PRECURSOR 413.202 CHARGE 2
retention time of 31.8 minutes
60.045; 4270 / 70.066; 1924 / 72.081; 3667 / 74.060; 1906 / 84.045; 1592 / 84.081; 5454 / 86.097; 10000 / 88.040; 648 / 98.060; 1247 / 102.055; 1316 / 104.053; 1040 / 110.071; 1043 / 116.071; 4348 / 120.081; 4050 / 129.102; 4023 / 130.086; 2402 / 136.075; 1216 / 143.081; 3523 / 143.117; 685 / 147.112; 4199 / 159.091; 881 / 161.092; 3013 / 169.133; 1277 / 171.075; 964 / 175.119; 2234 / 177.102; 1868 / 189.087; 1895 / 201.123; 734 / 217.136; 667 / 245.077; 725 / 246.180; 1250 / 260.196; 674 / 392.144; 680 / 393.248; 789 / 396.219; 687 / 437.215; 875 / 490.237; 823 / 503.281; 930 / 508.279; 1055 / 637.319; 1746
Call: STEDFVK
Confidence in the match: firm
Modifications: none; Calculated monoisotopic mass: 824.3916 Da; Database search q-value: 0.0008; Source protein: Small ribosomal subunit protein uS19 (RPS15, Q01855); Location: 29-35; Neutral mass: 824.389 Da
Peak labels: 84.081 Imm-K-NH3, 60.045 a1, 147.112 y1, 120.081 Imm-F, 129.102 y1-H2O, 72.081 Imm-V, 161.092 a2, 130.086 y1-NH3, 74.060 Imm-T, 189.087 b2, 637.319 y5, 84.045 Imm-E-H2O, 102.055 Imm-E, 246.180 y2, 508.279 y4, 171.075 b2-H2O, 393.248 y3, 392.144 int EDF, 88.040 Imm-D

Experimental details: Species: Saccharomyces cerevisiae. Yeast tryptic digest (200 ng) spiked with six protein digests; reduced, iodoacetamide-alkylated, trypsin digested; 110 min C18 nanoLC gradient on Easy-nLC 1000; Q Exactive DDA top-10 HCD, profile mode. Experimental condition: strain: S288c (ATCC 204508); material: tryptic digest of whole cells with spiked-in protein digests; spike-in mixture: sample 1. For digestion, trypsin was used. Mass spectrometer: Q Exactive. Fragmentation method: HCD.